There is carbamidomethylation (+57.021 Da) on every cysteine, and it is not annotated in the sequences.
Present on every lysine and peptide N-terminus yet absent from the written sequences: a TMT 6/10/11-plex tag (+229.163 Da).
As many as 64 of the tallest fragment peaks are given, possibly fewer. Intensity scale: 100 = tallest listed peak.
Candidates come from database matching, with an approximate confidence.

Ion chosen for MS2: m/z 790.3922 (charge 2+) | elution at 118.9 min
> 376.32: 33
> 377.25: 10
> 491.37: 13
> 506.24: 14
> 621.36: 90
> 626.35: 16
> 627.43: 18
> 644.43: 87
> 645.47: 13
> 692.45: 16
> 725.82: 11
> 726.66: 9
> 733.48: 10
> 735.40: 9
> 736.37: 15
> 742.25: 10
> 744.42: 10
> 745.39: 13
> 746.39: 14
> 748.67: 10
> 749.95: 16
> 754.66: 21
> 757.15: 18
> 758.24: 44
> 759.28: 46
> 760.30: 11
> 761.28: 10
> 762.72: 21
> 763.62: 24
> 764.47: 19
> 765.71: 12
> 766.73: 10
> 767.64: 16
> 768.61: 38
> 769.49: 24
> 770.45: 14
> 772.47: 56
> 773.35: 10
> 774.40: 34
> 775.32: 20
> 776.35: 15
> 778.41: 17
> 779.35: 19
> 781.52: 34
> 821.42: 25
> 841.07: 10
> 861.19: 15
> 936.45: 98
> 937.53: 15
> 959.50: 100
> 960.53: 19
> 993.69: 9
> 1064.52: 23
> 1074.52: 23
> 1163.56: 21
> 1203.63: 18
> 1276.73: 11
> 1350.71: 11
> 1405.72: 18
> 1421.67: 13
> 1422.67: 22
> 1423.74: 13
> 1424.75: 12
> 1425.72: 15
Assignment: FEDAEDQVLER
Reliability: 99%
PTMs: only the fixed ones
Error: -1.9 ppm
Cleavages seen: 10 of 10
Species: Mus musculus
Observed mass: 1578.770 Da
Residues the ladder does not order: none
Assignments:
b1	377.25
b2	506.24
b3	621.36
y5-18	626.35
y5-17	627.43
y5	644.43
y5+i	645.47
b4	692.45
y6	759.28
y6+i	760.30
p-18^2	781.52
b5	821.42
b6	936.45
b6+i	937.53
y8	959.50
y8+i	960.53
b7	1064.52
y9	1074.52
b8	1163.56
y10	1203.63
b9	1276.73
b10	1405.72

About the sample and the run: The specimen is from Mus musculus. Protease: trypsin. The instrument in this experiment was Orbitrap Fusion Lumos; ions were fragmented by CID. MS2 resolution: low (0.5 m/z tolerance).